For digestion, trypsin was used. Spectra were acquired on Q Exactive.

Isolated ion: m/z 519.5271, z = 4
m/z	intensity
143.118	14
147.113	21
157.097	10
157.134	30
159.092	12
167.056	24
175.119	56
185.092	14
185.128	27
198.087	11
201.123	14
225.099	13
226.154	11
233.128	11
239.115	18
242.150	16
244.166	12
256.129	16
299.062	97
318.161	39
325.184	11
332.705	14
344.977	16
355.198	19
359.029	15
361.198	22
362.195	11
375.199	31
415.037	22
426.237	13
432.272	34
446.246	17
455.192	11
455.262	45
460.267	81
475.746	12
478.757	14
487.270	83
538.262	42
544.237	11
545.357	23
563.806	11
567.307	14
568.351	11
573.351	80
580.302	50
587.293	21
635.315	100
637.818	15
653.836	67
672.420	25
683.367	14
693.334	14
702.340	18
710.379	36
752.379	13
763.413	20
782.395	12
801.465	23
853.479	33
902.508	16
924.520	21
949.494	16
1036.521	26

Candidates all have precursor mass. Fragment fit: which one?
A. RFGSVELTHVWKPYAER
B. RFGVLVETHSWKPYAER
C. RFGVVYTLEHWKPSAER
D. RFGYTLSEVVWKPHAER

B. Ion matches (b and y): 9 for A, 18 for B, 4 for C and 3 for D.

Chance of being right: 99%
Fragment ions: y1 +R (175.119), y3 +AE (375.199), y4 +Y (538.262), y5 +P (635.315), y5²⁺ (318.161), y6 +K (763.413), y7 +W (949.494), y8 +S (1036.521), y9²⁺ +H (587.293), y10²⁺ +T (637.818), y11²⁺ +E (702.340), b3 +RFG (361.198), b4 +V (460.267), b5 +L (573.351), b6 +V (672.420), b7 +E (801.465), b8 +T (902.508), b10²⁺ +HS (563.806), y11-H2O²⁺ (693.334), a4 (432.272), a5 (545.357), internal GV (157.097), internal HS (225.099), internal KP (226.154), internal TH (239.115), internal ETHS (455.192), imm. W (159.092)